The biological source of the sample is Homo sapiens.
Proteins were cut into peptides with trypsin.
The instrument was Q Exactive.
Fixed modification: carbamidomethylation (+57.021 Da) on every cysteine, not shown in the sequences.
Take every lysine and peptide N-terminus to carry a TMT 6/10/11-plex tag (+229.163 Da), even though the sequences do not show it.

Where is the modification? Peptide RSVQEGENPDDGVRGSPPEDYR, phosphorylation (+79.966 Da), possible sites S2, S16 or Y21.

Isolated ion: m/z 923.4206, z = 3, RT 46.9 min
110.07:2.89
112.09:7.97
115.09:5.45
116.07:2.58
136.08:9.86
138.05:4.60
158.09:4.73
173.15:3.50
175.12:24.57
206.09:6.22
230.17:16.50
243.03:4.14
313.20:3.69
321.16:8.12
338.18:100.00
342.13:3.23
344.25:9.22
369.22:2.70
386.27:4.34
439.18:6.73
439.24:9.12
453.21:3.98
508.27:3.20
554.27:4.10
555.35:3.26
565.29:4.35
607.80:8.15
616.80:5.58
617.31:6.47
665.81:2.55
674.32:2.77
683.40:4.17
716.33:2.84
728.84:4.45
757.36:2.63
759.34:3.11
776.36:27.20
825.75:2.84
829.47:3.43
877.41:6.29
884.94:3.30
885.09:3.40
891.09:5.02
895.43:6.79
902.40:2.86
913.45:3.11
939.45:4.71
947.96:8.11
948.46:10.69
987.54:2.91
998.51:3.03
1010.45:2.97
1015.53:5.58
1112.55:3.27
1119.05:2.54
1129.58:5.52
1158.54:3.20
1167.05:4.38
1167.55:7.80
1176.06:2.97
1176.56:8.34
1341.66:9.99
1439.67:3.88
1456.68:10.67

It is S16, and not Y21, that fits y2 at 338.18, y3 at 453.21 and y6 at 776.36. Evidence: b7 at 1015.53, b10 at 1341.66 and b11 at 1456.68. Fits S16. Does not fit S2. The site is S16: RSVQEGENPDDGVRGS[Phospho]PPEDYR.

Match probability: 99%
Fragment ions: 175.12 y1 | 338.18 y2 | 453.21 y3 | 776.36 y6 | 386.27 b1 | 829.47 b5 | 1015.53 b7 | 508.27 b7²⁺ | 1129.58 b8 | 565.29 b8²⁺ | 1341.66 b10 | 1456.68 b11 | 728.84 b11²⁺ | 757.36 b12²⁺ | 884.94 b14²⁺ | 913.45 b15²⁺ | 158.09 y1-NH3 | 321.16 y2-NH3 | 902.40 y8-H3PO4 | 607.80 y11-H3PO4²⁺ | 555.35 b3-NH3 | 683.40 b4-NH3 | 998.51 b7-NH3 | 1112.55 b8-NH3 | 1439.67 b11-NH3 | 947.96 b16-H3PO4²⁺ | 1167.05 b20-H3PO4²⁺ | 987.54 a7 | 313.20 internal-GVR | 342.13 internal-PED | 439.18 internal-PPED | 112.09 immonium R-NH3 | 136.08 immonium Y | 230.17 tag ion | 948.46 b16-H3PO4²⁺+i | 1167.55 b20-H3PO4²⁺+i